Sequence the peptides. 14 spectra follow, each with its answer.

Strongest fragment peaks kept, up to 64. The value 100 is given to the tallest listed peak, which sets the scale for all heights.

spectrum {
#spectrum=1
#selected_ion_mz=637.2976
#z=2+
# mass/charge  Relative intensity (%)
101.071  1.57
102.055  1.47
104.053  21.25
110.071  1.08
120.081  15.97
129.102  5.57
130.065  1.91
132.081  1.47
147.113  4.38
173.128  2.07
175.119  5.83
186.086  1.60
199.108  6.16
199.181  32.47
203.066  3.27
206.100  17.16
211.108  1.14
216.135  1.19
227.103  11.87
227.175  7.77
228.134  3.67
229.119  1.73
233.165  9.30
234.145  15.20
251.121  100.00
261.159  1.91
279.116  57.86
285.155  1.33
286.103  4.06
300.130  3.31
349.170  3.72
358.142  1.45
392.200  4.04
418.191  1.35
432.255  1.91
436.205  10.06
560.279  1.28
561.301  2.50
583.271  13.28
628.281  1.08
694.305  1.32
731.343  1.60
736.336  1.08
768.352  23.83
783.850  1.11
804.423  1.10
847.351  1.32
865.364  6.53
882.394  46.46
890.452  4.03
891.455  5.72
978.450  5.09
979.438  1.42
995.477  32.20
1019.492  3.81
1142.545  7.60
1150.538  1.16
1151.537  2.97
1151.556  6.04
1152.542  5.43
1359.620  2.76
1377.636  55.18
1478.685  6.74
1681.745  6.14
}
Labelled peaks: 101.07 [imm(Q)] | 104.05 [imm(M)] | 120.08 [imm(F)] | 129.10 [y1-H2O] | 147.11 [y1] | 186.09 [internal-GQ] | 203.07 [internal-SD] | 216.14 [y2-H2O] | 228.13 [internal-IN] | 233.17 [internal-FI-CO] | 234.15 [y2] | 251.12 [a2] | 261.16 [internal-FI] | 279.12 [b2] | 285.16 [internal-ING] | 300.13 [internal-NGQ] | 349.17 [y3] | 392.20 [b3] | 418.19 [y4-H2O] | 436.21 [y4] | 583.27 [y5] | 694.31 [y6-NH3] | 768.35 [y7] | 865.36 [y8-NH3] | 882.39 [y8] | 978.45 [y9-NH3] | 995.48 [y9] | 1142.55 [y10]
Proposed sequence: MFINGQFSDSK
ID confidence: almost certain, 99%
Theoretical neutral mass: 1272.5809 Da
Precursor mass error: -0.2 ppm
Explained intensity: 66%
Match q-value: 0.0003
From protein: methylmalonate-semialdehyde dehydrogenase (CoA acylating) (NEMVEDRAFT_v1g177644, A7RGP1)

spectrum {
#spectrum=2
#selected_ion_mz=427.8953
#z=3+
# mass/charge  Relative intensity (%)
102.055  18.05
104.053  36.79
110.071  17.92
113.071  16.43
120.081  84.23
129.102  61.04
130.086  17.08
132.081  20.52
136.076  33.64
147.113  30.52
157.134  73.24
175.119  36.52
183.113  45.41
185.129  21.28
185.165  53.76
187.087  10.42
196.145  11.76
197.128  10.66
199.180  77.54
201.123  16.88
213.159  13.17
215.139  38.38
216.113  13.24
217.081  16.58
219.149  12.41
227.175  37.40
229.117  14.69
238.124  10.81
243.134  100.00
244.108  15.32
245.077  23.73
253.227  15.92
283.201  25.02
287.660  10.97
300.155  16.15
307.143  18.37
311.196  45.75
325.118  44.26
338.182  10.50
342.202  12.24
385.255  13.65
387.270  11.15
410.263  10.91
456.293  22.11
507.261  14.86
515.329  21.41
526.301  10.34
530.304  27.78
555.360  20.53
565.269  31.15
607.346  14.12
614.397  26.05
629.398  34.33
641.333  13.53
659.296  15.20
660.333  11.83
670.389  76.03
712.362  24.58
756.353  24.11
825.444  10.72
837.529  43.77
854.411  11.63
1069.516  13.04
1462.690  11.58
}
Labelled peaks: 102.06 [imm(E)] | 110.07 [imm(H)] | 129.10 [y1-H2O] | 130.09 [y1-NH3] | 147.11 [y1] | 185.17 [a2] | 213.16 [b2] | 526.30 [y4] | 641.33 [y5] | 712.36 [y6] | 825.44 [y7] | 1069.52 [y9]
Proposed sequence: VLDEIADHEIK
ID confidence: highly likely, 90%
Theoretical neutral mass: 1280.6612 Da
Precursor mass error: +2.2 ppm
Explained intensity: 17%
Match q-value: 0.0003
From protein: Septin (NEMVEDRAFT_v1g239234, A7RLX3)

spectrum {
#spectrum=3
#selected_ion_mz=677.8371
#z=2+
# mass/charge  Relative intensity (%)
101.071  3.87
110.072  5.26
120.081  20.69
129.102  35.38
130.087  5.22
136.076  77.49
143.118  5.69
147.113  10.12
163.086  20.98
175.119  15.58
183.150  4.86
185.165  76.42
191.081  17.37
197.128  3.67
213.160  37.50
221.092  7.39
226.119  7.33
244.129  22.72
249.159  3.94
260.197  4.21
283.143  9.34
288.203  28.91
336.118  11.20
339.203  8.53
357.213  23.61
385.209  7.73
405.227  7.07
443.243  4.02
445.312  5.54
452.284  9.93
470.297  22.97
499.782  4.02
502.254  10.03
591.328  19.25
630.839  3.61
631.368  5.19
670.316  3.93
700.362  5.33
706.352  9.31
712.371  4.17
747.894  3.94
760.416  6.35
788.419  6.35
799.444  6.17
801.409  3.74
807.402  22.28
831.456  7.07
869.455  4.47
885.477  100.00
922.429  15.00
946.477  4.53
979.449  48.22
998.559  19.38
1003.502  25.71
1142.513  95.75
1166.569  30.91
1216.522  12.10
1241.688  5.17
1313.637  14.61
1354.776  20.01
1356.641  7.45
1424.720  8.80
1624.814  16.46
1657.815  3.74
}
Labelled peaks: 136.08 [imm(Y)] | 175.12 [y1] | 185.17 [a2] | 213.16 [b2] | 336.12 [internal-YGD] | 405.23 [y3] | 591.33 [y5] | 706.35 [y6] | 807.40 [y7] | 922.43 [y8] | 979.45 [y9] | 1142.51 [y10]
Proposed sequence: VIYGDTDSVMVR
ID confidence: almost certain, 99%
Theoretical neutral mass: 1353.6599 Da
Precursor mass error: -0.2 ppm
Explained intensity: 40%
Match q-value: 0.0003
From protein: DNA polymerase (NEMVEDRAFT_v1g233970, A7RH52)

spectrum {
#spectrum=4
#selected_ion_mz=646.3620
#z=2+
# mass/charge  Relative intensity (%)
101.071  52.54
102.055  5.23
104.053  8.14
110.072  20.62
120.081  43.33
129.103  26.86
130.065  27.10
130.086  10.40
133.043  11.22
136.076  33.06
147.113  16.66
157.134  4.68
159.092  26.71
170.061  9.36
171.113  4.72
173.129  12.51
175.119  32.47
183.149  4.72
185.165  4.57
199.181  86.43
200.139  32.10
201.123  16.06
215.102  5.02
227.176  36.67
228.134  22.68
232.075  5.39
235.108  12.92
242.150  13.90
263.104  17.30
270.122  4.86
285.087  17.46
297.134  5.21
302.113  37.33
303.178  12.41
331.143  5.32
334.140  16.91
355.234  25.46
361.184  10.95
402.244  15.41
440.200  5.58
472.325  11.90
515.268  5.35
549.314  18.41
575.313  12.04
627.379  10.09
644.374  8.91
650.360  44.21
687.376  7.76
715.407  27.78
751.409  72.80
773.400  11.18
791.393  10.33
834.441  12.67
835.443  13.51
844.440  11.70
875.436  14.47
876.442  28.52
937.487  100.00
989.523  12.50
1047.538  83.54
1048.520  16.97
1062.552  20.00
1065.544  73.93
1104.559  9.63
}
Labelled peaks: 101.07 [imm(Q)] | 120.08 [imm(F)] | 159.09 [imm(W)] | 175.12 [y1] | 199.18 [a2] | 200.14 [internal-VQ-CO] | 227.18 [b2] | 228.13 [internal-VQ] | 242.15 [internal-IQ] | 303.18 [y2] | 355.23 [b3] | 402.24 [y3] | 549.31 [y4] | 650.36 [y5] | 751.41 [y6] | 937.49 [y7] | 1047.54 [y8-H2O] | 1048.52 [y8-NH3] | 1065.54 [y8]
Proposed sequence: IIQWTTFVQR
ID confidence: almost certain, 99%
Theoretical neutral mass: 1290.7085 Da
Precursor mass error: +0.8 ppm
Explained intensity: 58%
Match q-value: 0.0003
From protein: PH domain-containing protein (NEMVEDRAFT_v1g97640, A7RY68)

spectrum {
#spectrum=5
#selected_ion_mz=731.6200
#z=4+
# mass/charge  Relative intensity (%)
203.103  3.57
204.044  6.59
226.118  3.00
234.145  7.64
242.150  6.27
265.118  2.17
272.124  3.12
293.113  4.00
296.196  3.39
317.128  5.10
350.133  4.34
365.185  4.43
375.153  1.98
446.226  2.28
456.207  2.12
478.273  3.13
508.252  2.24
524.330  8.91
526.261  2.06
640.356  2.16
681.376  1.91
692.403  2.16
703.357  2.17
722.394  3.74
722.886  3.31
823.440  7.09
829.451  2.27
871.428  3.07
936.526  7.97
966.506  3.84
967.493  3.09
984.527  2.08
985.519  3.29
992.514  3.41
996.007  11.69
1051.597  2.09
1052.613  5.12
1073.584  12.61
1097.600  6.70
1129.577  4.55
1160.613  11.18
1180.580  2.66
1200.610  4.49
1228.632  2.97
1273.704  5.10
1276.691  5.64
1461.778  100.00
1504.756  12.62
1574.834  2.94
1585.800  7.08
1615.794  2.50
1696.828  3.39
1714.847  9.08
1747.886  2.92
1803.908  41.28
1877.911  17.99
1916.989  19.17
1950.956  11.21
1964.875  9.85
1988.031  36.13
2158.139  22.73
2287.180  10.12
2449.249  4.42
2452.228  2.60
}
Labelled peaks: 203.10 [b2] | 242.15 [internal-GIA] | 272.12 [internal-DGV] | 350.13 [internal-YEG] | 375.15 [b4] | 456.21 [b5-H2O] | 524.33 [y4] | 985.52 [y18-H2O++] | 1574.83 [y13] | 1803.91 [y16] | 1916.99 [y17] | 1988.03 [y18] | 2158.14 [y20] | 2287.18 [y21]
Proposed sequence: TTDGVYEGIAIGGDRYPGTTFIDHVLR
ID confidence: highly likely, 90%
Theoretical neutral mass: 2922.4512 Da
Precursor mass error: -0.1 ppm
Explained intensity: 32%
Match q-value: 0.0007
From protein: ATP-citrate synthase (NEMVEDRAFT_v1g211386, A7SFA3)

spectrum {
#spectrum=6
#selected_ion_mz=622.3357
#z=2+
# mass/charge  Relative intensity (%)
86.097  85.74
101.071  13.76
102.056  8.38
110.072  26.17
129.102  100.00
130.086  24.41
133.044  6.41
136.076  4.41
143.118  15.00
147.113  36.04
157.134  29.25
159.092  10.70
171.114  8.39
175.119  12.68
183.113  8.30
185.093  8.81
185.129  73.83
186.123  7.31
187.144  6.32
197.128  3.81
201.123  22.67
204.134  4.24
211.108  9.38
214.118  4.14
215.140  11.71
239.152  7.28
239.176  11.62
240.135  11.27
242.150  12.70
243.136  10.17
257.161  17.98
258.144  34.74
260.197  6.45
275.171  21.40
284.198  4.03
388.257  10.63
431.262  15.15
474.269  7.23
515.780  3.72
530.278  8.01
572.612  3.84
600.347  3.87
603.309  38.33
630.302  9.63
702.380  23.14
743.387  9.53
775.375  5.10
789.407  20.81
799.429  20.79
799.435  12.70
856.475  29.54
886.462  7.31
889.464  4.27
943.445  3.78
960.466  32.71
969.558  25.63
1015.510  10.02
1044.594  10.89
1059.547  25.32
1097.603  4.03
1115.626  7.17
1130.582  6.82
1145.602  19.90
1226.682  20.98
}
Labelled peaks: 86.10 [imm(L/I)] | 101.07 [imm(Q)] | 129.10 [y1-H2O] | 130.09 [y1-NH3] | 143.12 [internal-AV-CO] | 147.11 [y1] | 157.13 [a2] | 171.11 [internal-AV] | 185.13 [b2] | 257.16 [y2-H2O] | 258.14 [y2-NH3] | 275.17 [y2] | 284.20 [b3] | 431.26 [y4] | 530.28 [y11++] | 603.31 [y6] | 702.38 [y7] | 789.41 [y8] | 943.45 [y10-NH3] | 960.47 [y10] | 1059.55 [y11] | 1130.58 [y12]
Proposed sequence: IAVGNSVGDGVQK
ID confidence: almost certain, 99%
Theoretical neutral mass: 1242.6568 Da
Precursor mass error: +0.0 ppm
Explained intensity: 59%
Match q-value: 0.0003
From protein: PH domain-containing protein (NEMVEDRAFT_v1g243463, A7S7Y1)

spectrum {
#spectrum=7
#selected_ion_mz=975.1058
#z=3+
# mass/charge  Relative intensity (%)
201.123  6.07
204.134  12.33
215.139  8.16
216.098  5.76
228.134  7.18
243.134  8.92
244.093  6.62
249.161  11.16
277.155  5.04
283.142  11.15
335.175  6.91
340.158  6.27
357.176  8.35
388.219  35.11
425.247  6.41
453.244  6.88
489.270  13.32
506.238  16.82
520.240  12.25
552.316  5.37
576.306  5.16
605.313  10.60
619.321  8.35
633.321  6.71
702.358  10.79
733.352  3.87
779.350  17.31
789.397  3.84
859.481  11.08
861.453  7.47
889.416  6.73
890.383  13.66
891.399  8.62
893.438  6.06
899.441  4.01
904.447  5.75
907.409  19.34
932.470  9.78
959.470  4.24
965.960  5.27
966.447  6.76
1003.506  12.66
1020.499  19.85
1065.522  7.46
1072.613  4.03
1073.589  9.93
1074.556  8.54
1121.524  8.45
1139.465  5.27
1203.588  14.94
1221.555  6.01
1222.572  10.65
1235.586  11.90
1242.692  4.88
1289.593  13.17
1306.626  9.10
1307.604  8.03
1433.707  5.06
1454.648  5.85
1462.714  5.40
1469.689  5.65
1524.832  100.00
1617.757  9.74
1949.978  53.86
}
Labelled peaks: 204.13 [y2] | 249.16 [a2] | 277.16 [b2] | 335.18 [y3] | 357.18 [internal-INE] | 506.24 [y5] | 520.24 [b4] | 619.32 [y6] | 633.32 [b5] | 779.35 [y7] | 890.38 [y8-NH3] | 907.41 [y8] | 1020.50 [y9] | 1139.47 [b10] | 1235.59 [y11] | 1289.59 [y12-NH3] | 1306.63 [y12] | 1469.69 [y13]
Proposed sequence: YINELSC[+57.0215]DGSPAFYANTIQC[+57.0215]LGNMGK
ID confidence: almost certain, 99%
Theoretical neutral mass: 2922.2987 Da
Precursor mass error: -1.1 ppm
Explained intensity: 28%
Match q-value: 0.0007
From protein: Uncharacterized protein (NEMVEDRAFT_v1g243242, A7S6Q4)

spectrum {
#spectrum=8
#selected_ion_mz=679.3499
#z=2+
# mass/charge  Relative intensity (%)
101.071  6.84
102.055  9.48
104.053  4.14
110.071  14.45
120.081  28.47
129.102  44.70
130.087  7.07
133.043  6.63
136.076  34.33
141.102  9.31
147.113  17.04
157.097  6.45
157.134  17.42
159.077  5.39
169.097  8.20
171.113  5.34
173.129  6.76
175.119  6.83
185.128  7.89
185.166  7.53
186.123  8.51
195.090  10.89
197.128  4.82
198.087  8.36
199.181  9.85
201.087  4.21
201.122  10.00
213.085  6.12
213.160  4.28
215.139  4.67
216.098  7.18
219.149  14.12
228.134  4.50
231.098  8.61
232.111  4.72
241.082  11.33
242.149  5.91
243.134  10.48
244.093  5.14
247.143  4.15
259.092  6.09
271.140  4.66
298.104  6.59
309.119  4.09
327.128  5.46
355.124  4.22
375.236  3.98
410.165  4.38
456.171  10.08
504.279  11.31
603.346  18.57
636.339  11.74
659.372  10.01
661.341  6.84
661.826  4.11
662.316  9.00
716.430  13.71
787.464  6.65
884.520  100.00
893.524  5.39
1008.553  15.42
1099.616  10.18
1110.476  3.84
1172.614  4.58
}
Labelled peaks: 102.06 [a1] | 175.12 [y1] | 198.09 [internal-GGT-H2O] | 216.10 [internal-GGT] | 231.10 [a2] | 241.08 [b2-H2O] | 244.09 [internal-EGG] | 259.09 [b2] | 298.10 [b3-H2O] | 355.12 [b4-H2O] | 375.24 [y3] | 456.17 [b5-H2O] | 504.28 [y4] | 603.35 [y5] | 716.43 [y6] | 787.46 [y7] | 884.52 [y8] | 1099.62 [y11]
Proposed sequence: EEGGTPAIVESIR
ID confidence: almost certain, 99%
Theoretical neutral mass: 1356.6885 Da
Precursor mass error: -2.4 ppm
Explained intensity: 36%
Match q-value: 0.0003

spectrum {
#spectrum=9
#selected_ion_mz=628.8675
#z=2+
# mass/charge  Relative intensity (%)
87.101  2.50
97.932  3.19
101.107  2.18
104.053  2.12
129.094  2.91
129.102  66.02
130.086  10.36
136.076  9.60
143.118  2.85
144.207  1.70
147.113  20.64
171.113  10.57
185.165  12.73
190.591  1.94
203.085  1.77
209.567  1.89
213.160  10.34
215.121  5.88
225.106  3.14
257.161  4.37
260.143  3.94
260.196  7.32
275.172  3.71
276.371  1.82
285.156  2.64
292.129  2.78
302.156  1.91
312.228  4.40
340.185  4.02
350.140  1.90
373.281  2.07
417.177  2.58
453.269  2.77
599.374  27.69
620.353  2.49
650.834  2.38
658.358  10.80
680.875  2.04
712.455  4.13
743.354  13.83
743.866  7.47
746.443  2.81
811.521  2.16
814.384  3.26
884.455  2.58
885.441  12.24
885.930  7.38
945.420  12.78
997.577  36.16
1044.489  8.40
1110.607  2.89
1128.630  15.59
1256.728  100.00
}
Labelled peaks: 101.11 [a1] | 104.05 [imm(M)] | 129.10 [y1-H2O] | 130.09 [y1-NH3] | 147.11 [y1] | 260.14 [b2] | 260.20 [y2] | 340.19 [internal-IPE] | 373.28 [y3] | 417.18 [internal-MGEV] | 453.27 [internal-IPEL] | 599.37 [y5] | 620.35 [prec-NH3++] | 658.36 [b6] | 712.46 [y6] | 811.52 [y7] | 884.46 [b8] | 997.58 [y9] | 1110.61 [b10] | 1128.63 [y10] | 1256.73 [prec]
Proposed sequence: KMGEVIPELLK
ID confidence: almost certain, 99%
Theoretical neutral mass: 1255.7210 Da
Precursor mass error: -0.4 ppm
Explained intensity: 66%
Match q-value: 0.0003

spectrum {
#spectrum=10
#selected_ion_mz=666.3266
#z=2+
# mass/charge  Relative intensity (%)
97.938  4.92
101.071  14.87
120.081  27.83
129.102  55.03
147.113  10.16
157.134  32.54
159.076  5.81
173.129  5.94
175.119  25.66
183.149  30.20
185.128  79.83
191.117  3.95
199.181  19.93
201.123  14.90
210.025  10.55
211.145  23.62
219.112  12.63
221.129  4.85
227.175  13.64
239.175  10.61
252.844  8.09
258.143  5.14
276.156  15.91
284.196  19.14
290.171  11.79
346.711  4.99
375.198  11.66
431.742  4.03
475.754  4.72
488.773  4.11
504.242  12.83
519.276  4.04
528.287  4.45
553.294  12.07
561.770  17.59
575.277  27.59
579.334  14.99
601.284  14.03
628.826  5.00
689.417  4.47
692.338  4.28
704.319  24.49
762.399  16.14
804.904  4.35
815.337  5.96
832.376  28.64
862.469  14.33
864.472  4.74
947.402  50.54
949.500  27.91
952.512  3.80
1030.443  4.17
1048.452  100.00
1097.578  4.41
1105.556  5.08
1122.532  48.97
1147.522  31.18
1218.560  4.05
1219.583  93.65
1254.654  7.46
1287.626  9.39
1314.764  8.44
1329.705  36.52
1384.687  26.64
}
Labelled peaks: 101.07 [imm(Q)] | 157.13 [a2] | 175.12 [y1] | 185.13 [b2] | 284.20 [b3] | 375.20 [y3] | 504.24 [y4] | 575.28 [y5] | 704.32 [y6] | 832.38 [y7] | 947.40 [y8] | 1030.44 [y9-H2O] | 1048.45 [y9] | 1147.52 [y10] | 1218.56 [y11]
Proposed sequence: IAVTDQEAEAER
ID confidence: almost certain, 99%
Theoretical neutral mass: 1330.6365 Da
Precursor mass error: +1.6 ppm
Explained intensity: 40%
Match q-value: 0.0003
From protein: E1 ubiquitin-activating enzyme (NEMVEDRAFT_v1g129964, A7SSG6)

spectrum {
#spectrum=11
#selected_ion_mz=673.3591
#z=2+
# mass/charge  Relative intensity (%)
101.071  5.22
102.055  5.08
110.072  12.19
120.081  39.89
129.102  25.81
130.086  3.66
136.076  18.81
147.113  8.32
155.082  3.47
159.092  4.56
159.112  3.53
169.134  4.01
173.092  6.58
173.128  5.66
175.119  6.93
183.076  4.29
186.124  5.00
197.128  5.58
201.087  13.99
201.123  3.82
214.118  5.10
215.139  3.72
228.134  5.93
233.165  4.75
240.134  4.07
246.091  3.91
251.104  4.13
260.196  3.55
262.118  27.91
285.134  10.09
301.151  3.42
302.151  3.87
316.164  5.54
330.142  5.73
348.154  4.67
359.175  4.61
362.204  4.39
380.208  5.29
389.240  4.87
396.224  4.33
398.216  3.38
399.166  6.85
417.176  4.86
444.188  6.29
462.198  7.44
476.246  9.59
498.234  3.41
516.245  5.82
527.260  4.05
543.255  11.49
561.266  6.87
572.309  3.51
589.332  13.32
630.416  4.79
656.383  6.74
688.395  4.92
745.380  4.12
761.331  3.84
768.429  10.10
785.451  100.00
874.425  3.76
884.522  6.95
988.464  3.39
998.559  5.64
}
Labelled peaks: 102.06 [a1] | 120.08 [imm(F)] | 129.10 [y1-H2O] | 130.09 [y1-NH3] | 147.11 [y1] | 169.13 [internal-VP-CO] | 173.09 [a2] | 183.08 [b2-H2O] | 186.12 [internal-NV-CO] | 197.13 [internal-VP] | 201.09 [b2] | 214.12 [internal-NV] | 228.13 [internal-LN] | 262.12 [internal-FN] | 330.14 [b3-H2O] | 348.15 [b3] | 362.20 [y3] | 444.19 [b4-H2O] | 462.20 [b4] | 476.25 [y4] | 543.26 [b5-H2O] | 561.27 [b5] | 572.31 [y5-NH3] | 589.33 [y5] | 688.40 [y6] | 768.43 [y7-NH3] | 785.45 [y7] | 884.52 [y8] | 998.56 [y9]
Proposed sequence: EAFNVPVLNNTK
ID confidence: almost certain, 99%
Theoretical neutral mass: 1344.7038 Da
Precursor mass error: -0.1 ppm
Explained intensity: 66%
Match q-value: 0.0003
From protein: Non-haem dioxygenase N-terminal domain-containing protein (NEMVEDRAFT_v1g243205, A7S6H3)

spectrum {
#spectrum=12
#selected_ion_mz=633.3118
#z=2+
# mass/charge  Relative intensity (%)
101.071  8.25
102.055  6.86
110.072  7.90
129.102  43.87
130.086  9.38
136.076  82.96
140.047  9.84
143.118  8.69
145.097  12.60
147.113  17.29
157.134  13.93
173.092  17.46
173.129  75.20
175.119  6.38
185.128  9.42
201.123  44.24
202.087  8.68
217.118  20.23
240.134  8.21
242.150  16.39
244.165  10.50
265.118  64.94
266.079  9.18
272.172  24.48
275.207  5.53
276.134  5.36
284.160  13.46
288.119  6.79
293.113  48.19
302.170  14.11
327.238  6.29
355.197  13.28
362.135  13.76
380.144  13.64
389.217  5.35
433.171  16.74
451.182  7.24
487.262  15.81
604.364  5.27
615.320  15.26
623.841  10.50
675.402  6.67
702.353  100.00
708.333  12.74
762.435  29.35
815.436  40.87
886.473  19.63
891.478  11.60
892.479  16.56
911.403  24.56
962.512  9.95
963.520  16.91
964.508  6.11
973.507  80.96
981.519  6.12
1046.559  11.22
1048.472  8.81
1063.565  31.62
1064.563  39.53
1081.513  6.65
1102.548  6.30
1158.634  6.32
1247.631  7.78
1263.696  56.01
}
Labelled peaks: 101.07 [imm(Q)] | 102.06 [imm(E)] | 136.08 [imm(Y)] | 157.13 [internal-AI-CO] | 173.13 [internal-IS-CO] | 175.12 [y1] | 185.13 [internal-AI] | 201.12 [internal-IS] | 265.12 [a2] | 272.17 [y2] | 288.12 [internal-ESA] | 293.11 [b2] | 362.14 [b3-H2O] | 380.14 [b3] | 433.17 [b4-H2O] | 451.18 [b4] | 487.26 [y4] | 615.32 [y5] | 702.35 [y6] | 815.44 [y7] | 886.47 [y8] | 973.51 [y9] | 1102.55 [y10]
Proposed sequence: YESAISQSQPR
ID confidence: almost certain, 99%
Theoretical neutral mass: 1264.6048 Da
Precursor mass error: +3.4 ppm
Explained intensity: 55%
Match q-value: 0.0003
From protein: Thiaminase-2/PQQC domain-containing protein (NEMVEDRAFT_v1g240789, A7RUI4)

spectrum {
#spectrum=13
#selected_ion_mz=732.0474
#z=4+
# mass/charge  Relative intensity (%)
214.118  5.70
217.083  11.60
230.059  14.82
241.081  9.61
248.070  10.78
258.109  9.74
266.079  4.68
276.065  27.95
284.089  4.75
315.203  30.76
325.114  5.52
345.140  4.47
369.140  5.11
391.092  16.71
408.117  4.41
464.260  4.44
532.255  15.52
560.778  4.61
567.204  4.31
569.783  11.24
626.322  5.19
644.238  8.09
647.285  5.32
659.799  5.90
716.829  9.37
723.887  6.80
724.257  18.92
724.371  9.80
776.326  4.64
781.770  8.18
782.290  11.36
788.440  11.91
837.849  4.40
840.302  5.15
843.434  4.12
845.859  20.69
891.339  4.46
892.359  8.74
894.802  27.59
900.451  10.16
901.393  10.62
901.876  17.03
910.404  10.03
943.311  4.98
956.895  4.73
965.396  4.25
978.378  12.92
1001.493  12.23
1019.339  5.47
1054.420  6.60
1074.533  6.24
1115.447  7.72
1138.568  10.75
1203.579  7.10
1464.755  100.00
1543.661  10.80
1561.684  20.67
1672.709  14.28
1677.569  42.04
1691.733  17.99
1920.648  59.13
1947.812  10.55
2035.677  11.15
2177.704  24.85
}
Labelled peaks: 217.08 [b2] | 258.11 [internal-EGA] | 345.14 [b3] | 659.80 [y12++] | 716.83 [y13++] | 788.44 [y7] | 845.86 [y15++] | 901.39 [y16-NH3++] | 965.40 [y17-H2O++] | 1054.42 [y18++] | 1074.53 [y10] | 1203.58 [y11] | 1543.66 [y14-H2O] | 1561.68 [y14] | 1672.71 [y15-H2O] | 1947.81 [y17] | 2177.70 [b20-NH3]
Proposed sequence: SEQEGAESC[+57.0215]EQEENDENGDGGQRKDK
ID confidence: highly likely, 90%
Theoretical neutral mass: 2924.1598 Da
Precursor mass error: +0.2 ppm
Explained intensity: 23%
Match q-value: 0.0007
From protein: Protein CDV3 homolog (NEMVEDRAFT_v1g244991, A7SFV4)

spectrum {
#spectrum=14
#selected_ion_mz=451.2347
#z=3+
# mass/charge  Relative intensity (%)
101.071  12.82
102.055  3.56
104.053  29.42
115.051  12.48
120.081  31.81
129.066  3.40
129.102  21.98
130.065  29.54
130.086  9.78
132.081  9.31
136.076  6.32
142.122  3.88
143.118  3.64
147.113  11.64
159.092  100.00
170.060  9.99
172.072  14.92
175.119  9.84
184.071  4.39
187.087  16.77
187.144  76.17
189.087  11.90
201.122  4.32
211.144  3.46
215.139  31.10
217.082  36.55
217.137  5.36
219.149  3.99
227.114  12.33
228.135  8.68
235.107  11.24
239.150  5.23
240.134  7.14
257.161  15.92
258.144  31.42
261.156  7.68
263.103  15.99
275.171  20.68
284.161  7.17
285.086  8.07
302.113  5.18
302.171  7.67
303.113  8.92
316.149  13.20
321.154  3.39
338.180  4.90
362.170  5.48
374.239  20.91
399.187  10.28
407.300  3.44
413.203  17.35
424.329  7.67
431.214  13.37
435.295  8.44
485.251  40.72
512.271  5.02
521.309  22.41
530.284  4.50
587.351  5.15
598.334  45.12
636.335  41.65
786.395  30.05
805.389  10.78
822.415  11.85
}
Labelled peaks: 101.07 [imm(Q)] | 102.06 [imm(E)] | 120.08 [imm(F)] | 129.10 [y1-H2O] | 130.09 [y1-NH3] | 147.11 [y1] | 159.09 [imm(W)] | 187.14 [a2] | 189.09 [internal-SE-CO] | 201.12 [internal-IS] | 215.14 [b2] | 217.08 [internal-SE] | 228.14 [internal-VQ] | 235.11 [internal-DF-CO] | 257.16 [y2-H2O] | 258.14 [y2-NH3] | 261.16 [y4++] | 263.10 [internal-DF] | 275.17 [y2] | 284.16 [b3-H2O] | 302.11 [internal-WD] | 302.17 [b3] | 316.15 [internal-SEV] | 362.17 [internal-DFV] | 374.24 [y3] | 413.20 [b4-H2O] | 431.21 [b4] | 512.27 [b5-H2O] | 521.31 [y4] | 530.28 [b5] | 636.34 [y5] | 805.39 [y6-NH3] | 822.42 [y6]
Proposed sequence: TISEVWDFVQK
ID confidence: almost certain, 99%
Theoretical neutral mass: 1350.6820 Da
Precursor mass error: +0.2 ppm
Explained intensity: 64%
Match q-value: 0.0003
From protein: Nucleophosmin (NEMVEDRAFT_v1g241784, A7RZK8)

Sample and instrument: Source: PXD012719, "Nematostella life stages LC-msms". Sampled organism(s): Nematostella vectensis. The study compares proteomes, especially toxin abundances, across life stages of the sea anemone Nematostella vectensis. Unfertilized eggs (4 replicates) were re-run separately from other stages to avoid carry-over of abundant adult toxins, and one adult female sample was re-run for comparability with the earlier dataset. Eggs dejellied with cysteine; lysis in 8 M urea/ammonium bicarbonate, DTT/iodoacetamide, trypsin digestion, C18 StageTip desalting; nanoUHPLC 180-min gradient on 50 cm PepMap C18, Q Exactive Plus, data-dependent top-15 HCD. Proteins were cut into peptides with trypsin. These are deconvoluted peaks, so an ion of higher charge, the precursor included, can appear at its 1+ m/z.